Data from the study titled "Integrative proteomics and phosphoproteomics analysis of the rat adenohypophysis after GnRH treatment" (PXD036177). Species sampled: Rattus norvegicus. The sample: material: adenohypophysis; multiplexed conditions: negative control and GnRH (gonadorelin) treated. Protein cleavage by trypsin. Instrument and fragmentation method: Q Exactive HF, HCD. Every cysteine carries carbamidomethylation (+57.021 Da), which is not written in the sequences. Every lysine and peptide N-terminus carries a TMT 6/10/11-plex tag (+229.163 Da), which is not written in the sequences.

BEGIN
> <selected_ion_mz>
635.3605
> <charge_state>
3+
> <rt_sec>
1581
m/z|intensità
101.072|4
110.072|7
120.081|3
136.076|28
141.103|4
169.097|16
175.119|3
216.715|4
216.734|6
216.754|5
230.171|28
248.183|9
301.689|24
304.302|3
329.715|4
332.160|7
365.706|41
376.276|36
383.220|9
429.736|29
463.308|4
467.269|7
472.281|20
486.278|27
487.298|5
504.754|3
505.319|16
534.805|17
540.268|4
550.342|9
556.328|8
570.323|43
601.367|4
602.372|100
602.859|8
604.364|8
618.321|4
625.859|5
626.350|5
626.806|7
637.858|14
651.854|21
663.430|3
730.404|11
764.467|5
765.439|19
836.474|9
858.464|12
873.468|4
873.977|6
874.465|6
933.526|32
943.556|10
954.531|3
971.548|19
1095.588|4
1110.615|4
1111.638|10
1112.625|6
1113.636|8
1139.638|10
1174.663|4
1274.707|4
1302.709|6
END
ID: RTQDQLPAYPEK
Confidence: 99%
Mods: only the fixed ones
Formula: C79[13C]8H140N20[15N]2O25
Precursor error: +1.5 ppm
Share of listed intensity explained: 75%
Cleavages seen: 8 of 11
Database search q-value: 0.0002
From protein: Trafficking protein particle complex subunit 8 (Trappc8, F1M9W9)
Position in protein: 1214-1225
Organism: Rattus norvegicus
Precursor neutral mass: 1903.060 Da
What each peak is: 376.276 is y1 | 505.319 is y2 | 602.372 is y3 | 301.689 is y3^2+ | 765.439 is y4 | 383.220 is y4^2+ | 836.474 is y5 | 933.526 is y6 | 467.269 is y6^2+ | 1174.663 is y8 | 730.404 is b4 | 365.706 is b4^2+ | 858.464 is b5 | 429.736 is b5^2+ | 971.548 is b6 | 486.278 is b6^2+ | 534.805 is b7^2+ | 1139.638 is b8 | 570.323 is b8^2+ | 1302.709 is b9 | 651.854 is b9^2+ | 943.556 is a6 | 1111.638 is a8 | 1274.707 is a9 | 141.103 is PA-CO internal | 169.097 is PA internal | 332.160 is PAY internal | 101.072 is imm(Q) | 136.076 is imm(Y) | 230.171 is intact tag